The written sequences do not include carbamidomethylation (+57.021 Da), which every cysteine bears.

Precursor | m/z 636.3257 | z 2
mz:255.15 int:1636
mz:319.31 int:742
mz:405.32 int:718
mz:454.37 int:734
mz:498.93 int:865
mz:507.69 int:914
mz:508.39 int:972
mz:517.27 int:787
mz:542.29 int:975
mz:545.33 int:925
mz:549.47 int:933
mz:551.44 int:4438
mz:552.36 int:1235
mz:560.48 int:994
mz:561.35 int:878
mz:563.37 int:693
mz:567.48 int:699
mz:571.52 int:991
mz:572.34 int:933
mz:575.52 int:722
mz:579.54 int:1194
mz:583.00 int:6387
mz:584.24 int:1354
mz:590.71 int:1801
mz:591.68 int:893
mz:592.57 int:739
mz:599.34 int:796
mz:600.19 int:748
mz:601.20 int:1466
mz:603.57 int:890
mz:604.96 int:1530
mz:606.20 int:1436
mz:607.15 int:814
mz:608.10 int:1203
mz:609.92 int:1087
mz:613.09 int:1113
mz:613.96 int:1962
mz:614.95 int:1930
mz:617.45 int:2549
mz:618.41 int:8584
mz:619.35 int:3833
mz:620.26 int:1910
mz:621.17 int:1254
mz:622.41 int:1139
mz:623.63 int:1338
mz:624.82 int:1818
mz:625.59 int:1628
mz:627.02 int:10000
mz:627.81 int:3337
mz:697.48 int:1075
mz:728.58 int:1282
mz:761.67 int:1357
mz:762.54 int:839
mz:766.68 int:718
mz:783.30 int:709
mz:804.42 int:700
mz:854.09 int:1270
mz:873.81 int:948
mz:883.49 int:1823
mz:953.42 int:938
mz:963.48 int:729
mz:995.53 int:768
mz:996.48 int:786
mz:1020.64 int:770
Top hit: GLSMGEHAAVTAK, probability 0.99
Elemental formula: C53H90N16O18S
Error: +2.3 ppm
Backbone bonds with an ion: 8 of 12
Peptide ends: one end was not made by the enzyme
Order not shown by the fragments: S3-M4, G5-E6, A9-V10, T11-A12
Peak identities:
319.31 → y3
542.29 → y6-H2O or y11-H2O(2+)
551.44 → y11(2+)
560.48 → y6
563.37 → b12(2+)
608.10 → y12(2+)
627.02 → p-H2O(2+)
697.48 → y7
783.30 → b8
883.49 → y9
953.42 → b10
996.48 → y10-H2O

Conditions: The origin of the sample is Mycobacterium tuberculosis variant bovis BCG. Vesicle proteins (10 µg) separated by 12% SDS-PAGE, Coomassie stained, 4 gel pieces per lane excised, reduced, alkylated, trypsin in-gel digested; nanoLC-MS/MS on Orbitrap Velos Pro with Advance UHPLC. Sample conditions: strain: BCG; material: membrane vesicles; extract: SDS-PAGE in-gel tryptic digest. Cleaved with trypsin. Note that the instrument was LTQ Orbitrap Velos Pro. The fragment scans are low resolution (about ±0.5 m/z).